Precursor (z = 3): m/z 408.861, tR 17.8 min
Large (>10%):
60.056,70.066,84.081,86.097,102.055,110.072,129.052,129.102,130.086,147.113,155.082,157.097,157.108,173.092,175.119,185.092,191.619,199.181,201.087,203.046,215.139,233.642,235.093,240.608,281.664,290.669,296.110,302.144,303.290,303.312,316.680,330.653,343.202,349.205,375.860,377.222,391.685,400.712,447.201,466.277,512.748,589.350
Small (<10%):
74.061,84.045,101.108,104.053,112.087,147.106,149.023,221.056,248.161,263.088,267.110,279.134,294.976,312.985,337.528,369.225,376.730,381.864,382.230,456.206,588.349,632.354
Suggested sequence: AEIEHHEMTK (98%)
PTMs: none | Formula: C51H81N15O18S | Calculated monoisotopic mass: 1223.5605 Da | From protein: Protein polybromo-1 (Pbrm1, Q8BSQ9) | Neutral mass: 1223.561 Da | Residues whose order the peaks leave open: A1-E2, H5-M8
Peak labels:
147.113  y1
74.061  y1^2
248.161  y2
391.685  y6^2
456.206  y7^2
512.748  y8^2
201.087  b2
129.102  y1-H2O
130.086  y1-NH3
447.201  y7-H2O^2
173.092  a2
84.045  imm(E-H2O)
84.081  imm(K-NH3)
86.097  imm(L/I)
101.108  imm(K)
102.055  imm(E)
104.053  imm(M)
110.072  imm(H)

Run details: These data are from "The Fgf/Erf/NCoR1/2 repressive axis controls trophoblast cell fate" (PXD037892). Biological source: Mus musculus. Conditions of this sample: strain: TSGFP trophoblast stem cell line; material: trophoblast stem cells; genotype: Tbl1x-3xFlag overexpression; treatment: PD0325901; dose: 3 µM; extract: anti-FLAG co-immunoprecipitation of nuclear extract, on-bead digest; method: Q Exactive HF. Proteins were subjected to digestion with trypsin. The data were collected using HCD fragmentation.